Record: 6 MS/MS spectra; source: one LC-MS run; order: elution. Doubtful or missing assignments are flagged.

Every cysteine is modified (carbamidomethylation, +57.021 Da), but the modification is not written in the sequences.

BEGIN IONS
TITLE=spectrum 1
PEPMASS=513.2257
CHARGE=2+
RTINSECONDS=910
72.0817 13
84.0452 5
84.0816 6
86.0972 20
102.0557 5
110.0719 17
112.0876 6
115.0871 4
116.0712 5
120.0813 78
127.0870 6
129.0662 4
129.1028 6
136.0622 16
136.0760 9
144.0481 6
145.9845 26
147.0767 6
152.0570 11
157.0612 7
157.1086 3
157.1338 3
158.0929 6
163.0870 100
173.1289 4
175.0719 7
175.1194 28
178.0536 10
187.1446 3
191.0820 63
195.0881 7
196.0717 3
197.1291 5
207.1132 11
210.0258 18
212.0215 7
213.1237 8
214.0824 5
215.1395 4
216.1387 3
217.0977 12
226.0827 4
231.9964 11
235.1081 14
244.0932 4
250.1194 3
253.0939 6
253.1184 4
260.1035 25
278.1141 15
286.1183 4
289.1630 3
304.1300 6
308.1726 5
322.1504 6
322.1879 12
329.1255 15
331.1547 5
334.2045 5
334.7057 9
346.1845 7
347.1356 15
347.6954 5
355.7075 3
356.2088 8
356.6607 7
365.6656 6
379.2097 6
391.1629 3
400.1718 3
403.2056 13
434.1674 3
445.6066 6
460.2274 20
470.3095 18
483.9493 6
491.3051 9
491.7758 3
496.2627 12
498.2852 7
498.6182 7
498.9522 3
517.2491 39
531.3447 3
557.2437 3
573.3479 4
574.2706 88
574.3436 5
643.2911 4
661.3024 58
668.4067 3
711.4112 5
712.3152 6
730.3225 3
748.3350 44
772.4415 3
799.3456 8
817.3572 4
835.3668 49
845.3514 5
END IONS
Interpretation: (+43.01)-FSSSGGGGGGGR
How sure: 85%
Molecular formula: C39H60N16O17
Bonds covered: 10 of 11
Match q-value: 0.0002
From protein: Keratin, type I cytoskeletal 9 (KRT9, P35527)
Neutral mass: 1024.437 Da
Ions assigned:
112.0876 → imm(R-NH3)
120.0813 → imm(F)
147.0767 → internal SS-CO
157.0612 → internal SS-H2O
157.1086 → y1-H2O
158.0929 → y1-NH3
163.0870 → a1
175.0719 → internal SS
175.1194 → y1
191.0820 → b1
250.1194 → a2
260.1035 → b2-H2O
278.1141 → b2
289.1630 → y3
322.1504 → y9-H2O++
331.1547 → y9++
346.1845 → y4
347.1356 → b3-H2O
365.6656 → y10-H2O++
403.2056 → y5
434.1674 → b4-H2O
460.2274 → y6
517.2491 → y7
557.2437 → y8-NH3
574.2706 → y8
643.2911 → y9-H2O
661.3024 → y9
730.3225 → y10-H2O
748.3350 → y10
817.3572 → y11-H2O
835.3668 → y11

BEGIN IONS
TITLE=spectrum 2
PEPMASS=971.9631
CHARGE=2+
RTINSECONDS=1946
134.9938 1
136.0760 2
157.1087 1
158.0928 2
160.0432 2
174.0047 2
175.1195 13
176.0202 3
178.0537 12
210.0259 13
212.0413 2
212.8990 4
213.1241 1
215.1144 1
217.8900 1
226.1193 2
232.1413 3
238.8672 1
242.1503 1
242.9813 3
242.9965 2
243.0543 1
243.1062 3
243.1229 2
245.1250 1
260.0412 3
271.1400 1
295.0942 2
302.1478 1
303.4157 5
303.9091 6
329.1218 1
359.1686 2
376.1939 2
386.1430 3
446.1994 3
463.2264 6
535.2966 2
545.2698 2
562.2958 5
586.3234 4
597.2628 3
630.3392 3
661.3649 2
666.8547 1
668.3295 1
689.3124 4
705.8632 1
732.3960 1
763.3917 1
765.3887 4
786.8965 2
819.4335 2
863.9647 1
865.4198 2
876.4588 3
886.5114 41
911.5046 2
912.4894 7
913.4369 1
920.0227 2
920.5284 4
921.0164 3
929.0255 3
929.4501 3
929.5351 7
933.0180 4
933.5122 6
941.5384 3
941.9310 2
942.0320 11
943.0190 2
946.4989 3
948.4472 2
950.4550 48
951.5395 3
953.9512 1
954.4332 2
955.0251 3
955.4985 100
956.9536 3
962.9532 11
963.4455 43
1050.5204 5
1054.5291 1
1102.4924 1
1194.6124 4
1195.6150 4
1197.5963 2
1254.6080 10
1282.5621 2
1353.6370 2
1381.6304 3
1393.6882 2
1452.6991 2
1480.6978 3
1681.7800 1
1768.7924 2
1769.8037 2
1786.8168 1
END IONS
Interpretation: (+43.01)-GGGGGGFRGFSSGSAVVSGGSR
How sure: 80%
Neutral mass: 1941.912 Da
Ions assigned:
157.1087 → y1-H2O
158.0928 → y1-NH3
175.1195 → y1
245.1250 → y2-NH3
302.1478 → y3-NH3
329.1218 → b5
359.1686 → y4-NH3
376.1939 → y4
386.1430 → b6
446.1994 → y5-NH3
463.2264 → y5
545.2698 → y6-NH3
562.2958 → y6
597.2628 → b14-H2O++
661.3649 → y7
689.3124 → b8
705.8632 → y15++
732.3960 → y8
819.4335 → y9
876.4588 → y10
913.4369 → y21-NH3++
962.9532 → prec-H2O++
963.4455 → prec-NH3++
1050.5204 → y12
1197.5963 → y13
1254.6080 → y14
1282.5621 → b15
1353.6370 → a16
1381.6304 → b16
1393.6882 → y15-NH3
1452.6991 → a17
1480.6978 → b17
1681.7800 → b20
1768.7924 → b21
1769.8037 → b21 isotope

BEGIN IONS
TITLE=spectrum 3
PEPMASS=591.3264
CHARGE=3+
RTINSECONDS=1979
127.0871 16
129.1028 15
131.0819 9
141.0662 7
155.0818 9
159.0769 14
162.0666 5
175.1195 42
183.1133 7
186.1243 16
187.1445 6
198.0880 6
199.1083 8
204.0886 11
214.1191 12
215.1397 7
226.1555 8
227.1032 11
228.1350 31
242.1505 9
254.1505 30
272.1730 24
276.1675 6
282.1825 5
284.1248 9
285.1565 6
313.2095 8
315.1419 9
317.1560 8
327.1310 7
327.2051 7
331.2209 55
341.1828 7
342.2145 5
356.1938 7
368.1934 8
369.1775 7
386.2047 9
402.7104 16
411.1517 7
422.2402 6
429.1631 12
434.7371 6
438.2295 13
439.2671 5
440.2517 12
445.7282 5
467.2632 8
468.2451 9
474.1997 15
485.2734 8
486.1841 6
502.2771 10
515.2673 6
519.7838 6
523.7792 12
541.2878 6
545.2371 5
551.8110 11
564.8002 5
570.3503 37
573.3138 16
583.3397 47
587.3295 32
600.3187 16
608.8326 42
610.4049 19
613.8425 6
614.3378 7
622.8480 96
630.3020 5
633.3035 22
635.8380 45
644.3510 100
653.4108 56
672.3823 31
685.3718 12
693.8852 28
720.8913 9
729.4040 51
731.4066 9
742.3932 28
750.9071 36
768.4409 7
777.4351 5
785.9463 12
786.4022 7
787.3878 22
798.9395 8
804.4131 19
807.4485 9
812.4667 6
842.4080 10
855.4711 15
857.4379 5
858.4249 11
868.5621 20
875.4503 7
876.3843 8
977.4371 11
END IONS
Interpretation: GTLNVAAVK(+43.01)APGFGDRR
How sure: 90%
Molecular formula: C76H126N26O23
Bonds covered: 11 of 16
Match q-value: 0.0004
From protein: Chaperonin GroEL (groEL, A0A0S4KTZ1)
Neutral mass: 1770.957 Da
Ions assigned:
127.0871 → internal PG-CO
131.0819 → a2
141.0662 → b2-H2O
155.0818 → internal PG
159.0769 → b2
175.1195 → y1
186.1243 → internal NV-CO
187.1445 → internal TL-CO
214.1191 → internal NV
215.1397 → internal TL
228.1350 → internal LN
242.1505 → internal VAA
254.1505 → b3-H2O
285.1565 → internal NVA
313.2095 → y2-H2O
317.1560 → y5-NH3++
327.2051 → internal LNV
331.2209 → y2
342.2145 → internal AVK(+43.01)
356.1938 → internal NVAA
368.1934 → b4-H2O
369.1775 → b4-NH3
386.2047 → b4
402.7104 → y7++
438.2295 → y8++
439.2671 → internal VK(+43.01)AP
467.2632 → b5-H2O
468.2451 → b5-NH3
474.1997 → internal PGFGD
485.2734 → b5
515.2673 → y9-NH3++
523.7792 → y9++
564.8002 → y10-NH3++
573.3138 → y10++
600.3187 → y11-NH3++
608.8326 → y11++
630.3020 → internal PGFGDR
635.8380 → y12-NH3++
644.3510 → y12++
685.3718 → y13-NH3++
693.8852 → y13++
742.3932 → y14-NH3++
750.9071 → y14++
786.4022 → y7-H2O
787.3878 → y7-NH3
798.9395 → y15-NH3++
804.4131 → y7
807.4485 → y15++
857.4379 → y8-H2O
858.4249 → y8-NH3
875.4503 → y8

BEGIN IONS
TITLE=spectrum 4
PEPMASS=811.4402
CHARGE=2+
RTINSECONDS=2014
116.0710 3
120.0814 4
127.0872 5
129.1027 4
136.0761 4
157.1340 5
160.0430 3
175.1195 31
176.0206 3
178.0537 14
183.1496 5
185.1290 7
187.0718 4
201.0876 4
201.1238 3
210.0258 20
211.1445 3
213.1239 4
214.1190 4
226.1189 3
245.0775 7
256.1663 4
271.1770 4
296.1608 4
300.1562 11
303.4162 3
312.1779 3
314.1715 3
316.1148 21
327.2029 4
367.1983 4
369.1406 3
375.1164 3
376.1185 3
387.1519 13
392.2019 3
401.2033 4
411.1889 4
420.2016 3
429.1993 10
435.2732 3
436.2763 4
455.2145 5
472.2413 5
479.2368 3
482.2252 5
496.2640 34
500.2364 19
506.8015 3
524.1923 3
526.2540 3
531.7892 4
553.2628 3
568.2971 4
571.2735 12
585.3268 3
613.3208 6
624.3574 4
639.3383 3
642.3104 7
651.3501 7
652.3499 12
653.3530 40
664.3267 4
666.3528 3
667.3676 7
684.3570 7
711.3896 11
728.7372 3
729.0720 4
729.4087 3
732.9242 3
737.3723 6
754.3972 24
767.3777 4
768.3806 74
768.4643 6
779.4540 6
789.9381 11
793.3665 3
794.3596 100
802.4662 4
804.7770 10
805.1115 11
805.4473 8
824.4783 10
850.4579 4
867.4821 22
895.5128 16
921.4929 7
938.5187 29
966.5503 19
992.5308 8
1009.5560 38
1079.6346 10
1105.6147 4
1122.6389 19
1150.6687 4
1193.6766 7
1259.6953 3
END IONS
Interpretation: LADEALAALSK(+43.01)PSHR
How sure: 90%
Molecular formula: C69H116N22O23
Bonds covered: 12 of 14
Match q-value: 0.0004
From protein: ATP synthase subunit b (atpF, A0A0S4KST1)
Neutral mass: 1620.866 Da
Ions assigned:
157.1340 → a2
175.1195 → y1
185.1290 → b2
256.1663 → internal ALA
296.1608 → internal EAL-H2O
300.1562 → b3
312.1779 → y2
314.1715 → internal EAL
316.1148 → internal ADE
327.2029 → internal ALAA
387.1519 → internal ADEA
401.2033 → a4
411.1889 → b4-H2O
429.1993 → b4
472.2413 → a5
479.2368 → y4-NH3
482.2252 → b5-H2O
496.2640 → y4
500.2364 → b5
585.3268 → a6
613.3208 → b6
653.3530 → y12-NH3++
666.3528 → b7-H2O
667.3676 → y5
684.3570 → b7
754.3972 → y6
867.4821 → y7
921.4929 → y8-NH3
938.5187 → y8
992.5308 → y9-NH3
1009.5560 → y9
1105.6147 → y10-NH3
1122.6389 → y10
1193.6766 → y11

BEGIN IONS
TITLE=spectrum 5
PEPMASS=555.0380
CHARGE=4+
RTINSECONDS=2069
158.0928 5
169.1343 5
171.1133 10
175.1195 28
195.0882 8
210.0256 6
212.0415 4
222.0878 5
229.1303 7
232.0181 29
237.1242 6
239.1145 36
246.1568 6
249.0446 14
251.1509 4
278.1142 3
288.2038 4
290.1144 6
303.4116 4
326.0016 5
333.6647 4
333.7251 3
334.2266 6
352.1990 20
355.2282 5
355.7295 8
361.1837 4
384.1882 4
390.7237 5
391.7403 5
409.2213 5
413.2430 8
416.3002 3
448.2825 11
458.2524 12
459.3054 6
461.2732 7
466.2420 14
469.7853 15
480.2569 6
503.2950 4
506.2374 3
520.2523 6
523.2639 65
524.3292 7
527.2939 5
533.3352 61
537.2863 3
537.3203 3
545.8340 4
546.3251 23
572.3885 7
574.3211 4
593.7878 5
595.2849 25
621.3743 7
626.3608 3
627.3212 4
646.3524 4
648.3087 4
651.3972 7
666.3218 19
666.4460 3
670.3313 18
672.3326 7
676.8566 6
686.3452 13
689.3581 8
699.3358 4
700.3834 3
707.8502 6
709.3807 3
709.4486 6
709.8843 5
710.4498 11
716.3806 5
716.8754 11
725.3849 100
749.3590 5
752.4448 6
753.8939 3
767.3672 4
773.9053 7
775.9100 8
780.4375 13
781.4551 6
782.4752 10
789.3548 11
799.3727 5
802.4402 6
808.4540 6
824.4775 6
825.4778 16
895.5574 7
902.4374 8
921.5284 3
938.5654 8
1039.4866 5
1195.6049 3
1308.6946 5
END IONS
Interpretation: THLQDATPVRLGQEFGGYAR picked at isotope +1
How sure: 99%
Molecular formula: C97H150N30O30
Bonds covered: 15 of 19
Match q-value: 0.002
From protein: Fumarate hydratase class II (fumC, A0A0S4KRS4)
Neutral mass: 2216.123 Da (M+1 peak)
Ions assigned:
158.0928 → y1-NH3
171.1133 → internal LG
175.1195 → y1
229.1303 → y2-NH3
239.1145 → b2
246.1568 → y2
251.1509 → internal HL
278.1142 → internal GGY
333.6647 → b6++
352.1990 → b3
384.1882 → b7++
409.2213 → y3
466.2420 → y4
480.2569 → b4
506.2374 → y5-NH3
523.2639 → y5
595.2849 → b5
627.3212 → y11++
648.3087 → b6-H2O
651.3972 → internal PVRLGQ
666.3218 → b6
670.3313 → y6
676.8566 → y12++
700.3834 → b13-H2O++
709.3807 → b13++
709.8843 → b13++ isotope
716.3806 → y13-H2O++
716.8754 → y13-NH3++
725.3849 → y13++
749.3590 → b7-H2O
767.3672 → b7
773.9053 → b14++
775.9100 → y14++
799.3727 → y7

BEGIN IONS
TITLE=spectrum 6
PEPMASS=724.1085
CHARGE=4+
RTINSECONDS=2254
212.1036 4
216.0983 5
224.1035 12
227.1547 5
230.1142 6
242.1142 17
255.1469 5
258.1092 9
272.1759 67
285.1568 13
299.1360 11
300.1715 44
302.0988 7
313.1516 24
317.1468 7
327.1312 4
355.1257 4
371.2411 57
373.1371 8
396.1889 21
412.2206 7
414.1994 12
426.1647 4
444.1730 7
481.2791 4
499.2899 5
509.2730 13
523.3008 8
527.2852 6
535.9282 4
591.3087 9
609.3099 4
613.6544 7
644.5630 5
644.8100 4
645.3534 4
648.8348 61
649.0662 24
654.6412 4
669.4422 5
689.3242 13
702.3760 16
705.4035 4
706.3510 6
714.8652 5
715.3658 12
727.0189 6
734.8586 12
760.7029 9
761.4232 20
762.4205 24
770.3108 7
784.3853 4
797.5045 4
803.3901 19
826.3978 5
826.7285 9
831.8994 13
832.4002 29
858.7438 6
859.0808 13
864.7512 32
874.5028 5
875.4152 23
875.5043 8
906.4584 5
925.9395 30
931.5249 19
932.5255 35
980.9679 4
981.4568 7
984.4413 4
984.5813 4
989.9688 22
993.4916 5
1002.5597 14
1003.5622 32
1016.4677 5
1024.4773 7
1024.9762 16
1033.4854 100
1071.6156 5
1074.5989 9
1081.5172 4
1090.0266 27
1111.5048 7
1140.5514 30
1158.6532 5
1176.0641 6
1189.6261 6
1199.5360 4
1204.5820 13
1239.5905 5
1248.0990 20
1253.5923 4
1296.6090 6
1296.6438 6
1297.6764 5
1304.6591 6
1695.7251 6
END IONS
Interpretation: IWPSGATISQTSGHGDFRSPWHDVPR picked at isotope +2
How sure: 99%
Molecular formula: C129H187N39O38
Bonds covered: 19 of 25
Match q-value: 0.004
From protein: Amidohydrolase (NITINOP_2052, A0A0S4KUP1)
Neutral mass: 2892.405 Da (M+2 peak)
Ions assigned:
212.1036 → internal QT-H2O
216.0983 → internal SQ
224.1035 → internal PSG-H2O
230.1142 → internal QT
242.1142 → internal PSG
255.1469 → y2-NH3
272.1759 → y2
299.1360 → internal SQT-H2O
300.1715 → b2
313.1516 → internal PSGA
317.1468 → internal SQT
371.2411 → y3
414.1994 → internal PSGAT
527.2852 → internal PSGATI
535.9282 → y13+++
648.8348 → y10++
689.3242 → y18+++
706.3510 → y11++
727.0189 → y19+++
734.8586 → y12++
760.7029 → y20+++
784.3853 → y21+++
803.3901 → y13++
831.8994 → y14++
832.4002 → y23+++
864.7512 → y24+++
875.4152 → y15++
906.4584 → y7
925.9395 → y16++
980.9679 → y17-H2O++
981.4568 → y17-NH3++
989.9688 → y17++
993.4916 → y8
1024.4773 → y18-H2O++
1024.9762 → y18-NH3++
1033.4854 → y18++
1081.5172 → y19-NH3++
1090.0266 → y19++
1140.5514 → y20++
1176.0641 → y21++
1204.5820 → y22++
1239.5905 → y23-NH3++
1248.0990 → y23++

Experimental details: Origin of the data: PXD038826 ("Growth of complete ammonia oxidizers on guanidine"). The sample analysed here came from Candidatus Nitrospira inopinata. Cells lysed in urea/thiourea, reduced with DTT, alkylated with iodoacetamide, trypsin digested, desalted on C18 ZipTips; nanoLC-MS on Q Exactive HF, Orbitrap MS 350-1550 m/z at 120,000 resolution. Digestion: trypsin. Spectra were recorded on Q Exactive HF using HCD fragmentation.